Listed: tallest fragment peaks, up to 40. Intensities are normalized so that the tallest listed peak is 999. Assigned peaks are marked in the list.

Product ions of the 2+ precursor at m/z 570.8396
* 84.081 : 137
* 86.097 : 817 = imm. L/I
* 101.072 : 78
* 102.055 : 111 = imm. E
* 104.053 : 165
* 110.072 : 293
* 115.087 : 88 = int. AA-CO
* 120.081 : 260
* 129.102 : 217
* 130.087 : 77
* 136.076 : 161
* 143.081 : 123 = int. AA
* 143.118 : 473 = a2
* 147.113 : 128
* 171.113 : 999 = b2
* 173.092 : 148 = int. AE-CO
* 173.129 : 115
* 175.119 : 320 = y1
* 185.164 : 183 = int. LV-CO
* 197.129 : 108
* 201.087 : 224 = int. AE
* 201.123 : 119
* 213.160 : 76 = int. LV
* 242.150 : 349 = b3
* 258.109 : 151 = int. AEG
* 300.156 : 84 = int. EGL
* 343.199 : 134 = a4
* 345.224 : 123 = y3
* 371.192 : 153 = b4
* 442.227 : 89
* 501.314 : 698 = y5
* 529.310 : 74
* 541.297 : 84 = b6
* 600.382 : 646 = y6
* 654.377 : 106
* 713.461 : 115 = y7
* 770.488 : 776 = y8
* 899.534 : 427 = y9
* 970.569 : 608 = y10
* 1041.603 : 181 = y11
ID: VAAEGLVGVAVR, probability 0.99
Mass error: -1.4 ppm
Matched intensity: 79%
Bonds covered: 9 of 11
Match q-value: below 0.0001
From protein: Elongation factor Ts (tsf, A1B8E8)
Location: 55-66
Protein's organism: Paracoccus denitrificans

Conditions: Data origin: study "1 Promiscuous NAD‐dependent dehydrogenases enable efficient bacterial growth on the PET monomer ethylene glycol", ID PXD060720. Origin (species): Paracoccus denitrificans SD1. Recorded for this sample: material: cells. Protein digestion was performed with trypsin. Fragment spectra were generated by HCD and measured on Orbitrap Exploris 480.